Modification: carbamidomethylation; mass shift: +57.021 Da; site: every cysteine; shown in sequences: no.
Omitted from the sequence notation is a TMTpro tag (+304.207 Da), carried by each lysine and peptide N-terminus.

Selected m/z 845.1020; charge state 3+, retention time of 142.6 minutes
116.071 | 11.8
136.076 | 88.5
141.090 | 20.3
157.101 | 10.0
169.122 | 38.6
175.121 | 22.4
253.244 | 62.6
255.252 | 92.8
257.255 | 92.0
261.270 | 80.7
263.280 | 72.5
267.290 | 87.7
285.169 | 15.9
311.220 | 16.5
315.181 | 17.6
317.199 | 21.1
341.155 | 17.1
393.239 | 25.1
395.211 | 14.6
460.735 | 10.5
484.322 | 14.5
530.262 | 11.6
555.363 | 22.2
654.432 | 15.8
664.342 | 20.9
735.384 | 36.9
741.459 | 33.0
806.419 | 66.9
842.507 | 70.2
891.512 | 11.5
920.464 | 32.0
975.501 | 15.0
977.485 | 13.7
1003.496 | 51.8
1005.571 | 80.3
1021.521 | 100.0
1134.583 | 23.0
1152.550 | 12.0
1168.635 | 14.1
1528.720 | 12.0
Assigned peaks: y1 at 175.121 | y4 at 484.322 | y5 at 555.363 | y6 at 654.432 | y7 at 741.459 | y8 at 842.507 | y9 at 1005.571 | y10 at 1168.635 | b3 at 664.342 | b4 at 735.384 | b5 at 806.419 | b6 at 920.464 | b7 at 1021.521 | b8 at 1152.550 | b11 at 1528.720 | b7-H2O at 1003.496 | Imm-Y at 136.076
Shortlist: {"TEEAANTMVNYYTSVAPVLR": "99%"}
PTMs: only the fixed ones
Elemental formula: C105[13C]7H178N26[15N]2O36S
Precursor mass error: -0.5 ppm
Explained intensity: 47%
Bonds covered: 14 of 19
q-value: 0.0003
Measured neutral mass: 2532.284 Da
Order taken from the database: T1-E3, V9-N10, P17-L19

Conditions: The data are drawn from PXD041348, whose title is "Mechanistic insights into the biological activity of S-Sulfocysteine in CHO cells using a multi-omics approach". The sample derives from Cricetulus griseus. The sample: run type: fraction series; strain: CHO-K1 GS; material: cells; extract: tryptic peptides, high pH reversed-phase fraction; fraction: fraction 3. Protease for the digest: trypsin. Measurements were performed with timsTOF Pro as the instrument.